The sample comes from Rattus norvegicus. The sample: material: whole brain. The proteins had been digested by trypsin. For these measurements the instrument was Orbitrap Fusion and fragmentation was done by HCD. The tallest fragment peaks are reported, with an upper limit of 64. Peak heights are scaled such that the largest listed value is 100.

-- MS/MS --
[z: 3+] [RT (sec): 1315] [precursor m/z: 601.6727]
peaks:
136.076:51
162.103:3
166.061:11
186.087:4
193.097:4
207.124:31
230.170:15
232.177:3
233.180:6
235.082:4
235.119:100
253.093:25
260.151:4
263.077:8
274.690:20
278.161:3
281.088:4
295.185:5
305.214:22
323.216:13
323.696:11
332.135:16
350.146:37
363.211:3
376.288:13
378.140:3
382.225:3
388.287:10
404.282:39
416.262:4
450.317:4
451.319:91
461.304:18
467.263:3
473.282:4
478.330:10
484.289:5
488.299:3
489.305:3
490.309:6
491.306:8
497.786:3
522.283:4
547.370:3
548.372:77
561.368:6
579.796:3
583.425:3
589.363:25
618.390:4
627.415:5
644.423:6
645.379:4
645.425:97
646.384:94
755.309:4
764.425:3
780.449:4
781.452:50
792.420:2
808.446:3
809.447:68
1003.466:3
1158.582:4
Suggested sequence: (+304.21)-VGQGYPHDPPK(+304.21)
Conf.: almost certain
Competing matches: none
PTMs: a TMTpro tag on the N-terminus and a TMTpro tag on K11
Formula: C70[13C]14H129N17[15N]4O22
Precursor mass error: -0.5 ppm
Bonds covered: 9 of 10
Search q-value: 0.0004
Observed mass: 1801.996 Da
Order not fixed by the main ion series: P6-H7
Ion assignments: 136.076: immonium Y; 186.087: int GQ; 207.124: int PH-CO; 235.119: int PH; 253.093: int HD; 274.690: y2++; 305.214: whole tag; 323.216: y3++; 350.146: int PHD; 376.288: a1; 404.282: b1; 451.319: y1; 461.304: b2; 497.786: y6++; 522.283: b7++; 548.372: y2; 561.368: a3; 579.796: b8++; 589.363: b3; 618.390: a4; 627.415: y3-H2O; 645.425: y3; 646.384: b4; 781.452: a5; 792.420: b5-NH3; 809.447: b5; 1158.582: b8